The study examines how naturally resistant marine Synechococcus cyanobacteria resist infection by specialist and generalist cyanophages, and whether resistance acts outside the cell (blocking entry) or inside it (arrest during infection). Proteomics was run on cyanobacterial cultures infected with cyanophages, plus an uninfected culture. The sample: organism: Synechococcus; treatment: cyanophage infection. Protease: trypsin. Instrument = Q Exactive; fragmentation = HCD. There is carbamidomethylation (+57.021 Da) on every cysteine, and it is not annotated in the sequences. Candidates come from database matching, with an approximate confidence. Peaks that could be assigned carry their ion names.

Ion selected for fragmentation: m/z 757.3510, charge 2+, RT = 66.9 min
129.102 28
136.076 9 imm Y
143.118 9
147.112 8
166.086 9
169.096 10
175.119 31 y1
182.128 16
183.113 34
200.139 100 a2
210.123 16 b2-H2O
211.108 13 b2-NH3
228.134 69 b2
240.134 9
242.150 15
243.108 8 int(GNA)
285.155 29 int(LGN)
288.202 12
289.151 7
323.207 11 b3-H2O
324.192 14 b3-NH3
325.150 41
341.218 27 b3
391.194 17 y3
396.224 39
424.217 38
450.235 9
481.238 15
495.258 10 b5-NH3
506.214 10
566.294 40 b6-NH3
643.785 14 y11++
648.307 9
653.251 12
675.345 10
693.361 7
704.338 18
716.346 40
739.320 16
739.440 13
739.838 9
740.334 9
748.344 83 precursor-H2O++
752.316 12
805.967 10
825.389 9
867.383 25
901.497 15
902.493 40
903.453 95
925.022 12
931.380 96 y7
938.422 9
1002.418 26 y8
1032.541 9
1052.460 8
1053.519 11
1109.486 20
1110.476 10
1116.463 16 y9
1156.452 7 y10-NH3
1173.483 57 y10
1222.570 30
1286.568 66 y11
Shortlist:
1. QVLGNAYVM(diox)DSER: 0.90
Modifications: dioxidation on M9; Elemental formula: C62H100N18O24S; Monoisotopic mass: 1512.6879 Da; Precursor mass error: -0.3 ppm; Matched intensity: 50%; Bond coverage: 7 of 12; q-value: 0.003; Neutral mass: 1512.687 Da; Order not fixed by the main ion series: Q1-V2, Y7-D10, S11-E12